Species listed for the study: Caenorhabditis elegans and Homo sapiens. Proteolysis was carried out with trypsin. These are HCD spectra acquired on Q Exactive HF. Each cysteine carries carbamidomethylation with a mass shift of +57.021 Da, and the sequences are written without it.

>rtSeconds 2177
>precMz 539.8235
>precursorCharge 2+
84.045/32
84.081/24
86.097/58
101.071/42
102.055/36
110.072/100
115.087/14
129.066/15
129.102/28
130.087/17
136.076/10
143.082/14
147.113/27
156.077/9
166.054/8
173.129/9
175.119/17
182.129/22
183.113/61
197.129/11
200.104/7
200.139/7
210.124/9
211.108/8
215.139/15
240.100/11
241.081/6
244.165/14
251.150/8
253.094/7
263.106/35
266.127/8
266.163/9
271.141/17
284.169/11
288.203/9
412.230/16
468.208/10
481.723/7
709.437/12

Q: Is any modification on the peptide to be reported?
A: Negative.

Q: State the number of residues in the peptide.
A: Length: 10 residues.

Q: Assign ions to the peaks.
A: 84.05: immonium Q-NH3, 84.08: immonium K-NH3, 86.10: immonium L/I, 101.07: immonium Q, 110.07: immonium H, 115.09: a2, 129.10: y1-H2O, 130.09: y1-NH3, 143.08: b2, 147.11: y1, 271.14: b3, 412.23: y3, 709.44: y6

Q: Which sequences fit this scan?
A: AAQVALIHQK
Match confidence: confident